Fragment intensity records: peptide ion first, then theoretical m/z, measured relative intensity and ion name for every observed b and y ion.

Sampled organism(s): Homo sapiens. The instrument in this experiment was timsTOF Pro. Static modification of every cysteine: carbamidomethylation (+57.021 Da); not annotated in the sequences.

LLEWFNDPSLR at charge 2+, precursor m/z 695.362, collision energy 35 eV
227.175 16 b2+
356.218 16 b3+
472.288 100 y4+
542.297 23 b4+
587.315 17 y5+
701.358 15 y6+
848.426 23 y7+
1034.505 14 y8+
1163.548 17 y9+
1276.632 7 y10+

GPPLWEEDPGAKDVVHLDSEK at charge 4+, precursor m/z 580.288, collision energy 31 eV
363.187 36 y3+
364.682 64 y6++
365.218 33 b4+
478.214 29 y4+
521.264 56 y9++
585.312 44 y10++
591.298 55 y5+
649.341 23 y12++
697.867 38 y13++
728.357 58 y6+
755.381 38 y14++
819.902 100 y15++
827.426 46 y7+
884.423 40 y16++
926.494 52 y8+
977.463 39 y17++
1041.521 16 y9+

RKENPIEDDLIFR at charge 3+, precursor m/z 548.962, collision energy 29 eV
313.174 50 b5++
322.187 60 y2+
369.716 54 b6++
414.246 24 b3+
434.238 62 b7++
435.271 67 y3+
528.289 50 b4+
548.355 60 y4+
549.265 68 b9++
559.298 81 y9++
616.320 65 y10++
625.342 39 b5+
663.382 52 y5+
778.409 55 y6+
867.468 22 b7+
907.452 100 y7+
1020.536 38 y8+

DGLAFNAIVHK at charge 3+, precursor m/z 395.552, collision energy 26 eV
284.172 36 y2+
284.184 43 y5++
286.140 30 b3+
357.177 39 b4+
383.240 63 y3+
496.324 17 y4+
567.361 44 y5+
681.404 100 y6+

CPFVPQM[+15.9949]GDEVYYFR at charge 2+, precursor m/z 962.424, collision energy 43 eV
258.091 10 b2+
322.187 8 y2+
405.159 100 b3+
485.251 28 y3+
504.228 70 b4+
648.314 22 y4+
729.339 36 b6+
747.382 22 y5+
876.374 27 b7+
876.425 26 y6+
991.452 21 y7+
1048.473 5 y8+
1177.465 5 b10+
1195.509 5 y9+
1276.534 14 b11+
1323.567 13 y10+
1420.620 26 y11+

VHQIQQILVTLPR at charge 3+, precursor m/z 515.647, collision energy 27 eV
272.172 38 y2+
365.193 70 b3+
367.701 42 b6++
478.277 26 b4+
486.303 50 y4+
585.372 55 y5+
606.336 51 b5+
698.456 100 y6+
734.394 55 b6+
811.540 37 y7+
847.478 49 b7+
960.562 6 b8+

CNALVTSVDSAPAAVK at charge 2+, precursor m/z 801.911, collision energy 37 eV
275.081 100 b2+
346.118 75 b3+
459.202 62 b4+
485.308 95 y5+
556.345 47 y6+
558.270 28 b5+
643.377 40 y7+
659.318 75 b6+
746.350 43 b7+
758.404 33 y8+
857.473 54 y9+
944.505 27 y10+
1045.552 70 y11+
1144.621 13 y12+

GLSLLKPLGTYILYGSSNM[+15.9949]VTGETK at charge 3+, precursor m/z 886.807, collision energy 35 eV
377.203 48 y3+
434.225 88 y4+
484.313 90 b5+
572.342 69 b11++
634.341 19 y6+
701.830 88 y13++
1126.505 19 y11+
1143.677 17 b11+
1289.568 100 y12+

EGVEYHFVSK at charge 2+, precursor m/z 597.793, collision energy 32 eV
234.145 96 y2+
286.140 78 b3+
480.282 60 y4+
578.246 55 b5+
617.341 100 y5+
715.305 59 b6+
780.404 85 y6+
862.373 11 b7+
909.446 78 y7+
1008.515 11 y8+
1065.536 21 y9+

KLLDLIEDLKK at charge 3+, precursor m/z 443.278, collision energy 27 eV
242.186 49 b2+
275.208 36 y2+
373.226 8 y6++
388.292 58 y3+
470.297 41 b4+
503.319 71 y4+
543.824 59 y9++
583.381 95 b5+
632.361 100 y5+
745.445 30 y6+
858.529 9 y7+
940.535 54 b8+
973.556 29 y8+

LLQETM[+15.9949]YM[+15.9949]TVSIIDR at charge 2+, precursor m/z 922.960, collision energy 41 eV
227.175 20 b2+
290.146 35 y2+
355.234 46 b3+
403.230 44 y3+
484.277 37 b4+
516.314 23 y4+
585.324 23 b5+
603.346 100 y5+
702.414 24 y6+
732.360 38 b6+
803.462 37 y7+
895.423 31 b7+
950.498 33 y8+
1042.458 24 b8+
1113.561 14 y9+
1143.506 7 b9+
1242.574 30 b10+
1260.596 28 y10+
1329.606 6 b11+
1361.644 12 y11+
1490.687 14 y12+

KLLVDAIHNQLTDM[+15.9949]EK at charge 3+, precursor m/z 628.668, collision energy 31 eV
242.186 20 b2+
423.191 73 y3+
445.777 50 b8++
454.339 19 b4+
538.218 40 y4+
566.259 50 y9++
566.827 34 b10++
623.369 50 b11++
639.265 35 y5+
640.403 15 b6+
658.319 41 y11++
715.833 95 y12++
752.349 39 y6+
753.487 18 b7+
765.367 100 y13++
821.909 48 y14++
878.451 54 y15++
880.408 34 y7+
994.451 42 y8+
1004.589 24 b9+
1131.510 9 y9+